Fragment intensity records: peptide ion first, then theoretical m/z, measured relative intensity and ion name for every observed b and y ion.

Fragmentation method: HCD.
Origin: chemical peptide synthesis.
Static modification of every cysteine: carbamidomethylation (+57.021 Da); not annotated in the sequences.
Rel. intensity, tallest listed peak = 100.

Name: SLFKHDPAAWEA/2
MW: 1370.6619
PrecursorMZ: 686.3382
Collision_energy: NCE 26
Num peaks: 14
201.123 11 b2
219.098 8 y2
405.177 17 y3
484.253 22 b9^2
577.293 78 b10^2
586.280 11 y10^2
641.814 100 b11^2
644.304 22 y6
728.373 36 b6
896.462 22 b8
967.500 72 b9
1024.485 8 y9
1153.579 33 b10
1171.553 8 y10

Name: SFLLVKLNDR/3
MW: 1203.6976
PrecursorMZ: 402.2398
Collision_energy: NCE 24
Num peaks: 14
175.119 6 y1
235.108 22 b2
323.188 15 y5^2
348.192 4 b3
372.722 27 y6^2
404.189 6 y3
429.264 39 y7^2
485.806 100 y8^2
517.273 21 y4
559.340 6 y9^2
560.344 1 b5
645.368 23 y5
744.436 18 y6
857.520 2 y7

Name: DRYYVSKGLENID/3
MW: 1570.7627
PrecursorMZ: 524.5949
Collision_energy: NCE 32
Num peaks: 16
134.045 100 y1
247.129 17 y2
272.135 9 b2
435.199 15 b3
485.243 7 b8^2
541.785 10 b9^2
598.262 50 b4
606.306 29 b10^2
663.328 99 b11^2
697.330 54 b5
719.870 6 b12^2
784.362 18 b6
875.447 1 y8
912.457 6 b7
969.479 2 b8
1082.563 1 b9

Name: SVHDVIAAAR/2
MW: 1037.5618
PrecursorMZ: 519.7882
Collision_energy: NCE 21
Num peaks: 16
175.119 1 y1
187.108 2 b2
317.193 2 y3
324.167 13 b3
388.230 6 y4
426.738 100 y8^2
439.194 7 b4
476.272 2 y9^2
501.314 14 y5
538.262 10 b5
600.383 8 y6
651.346 4 b6
715.410 20 y7
722.383 2 b7
793.420 1 b8
852.469 7 y8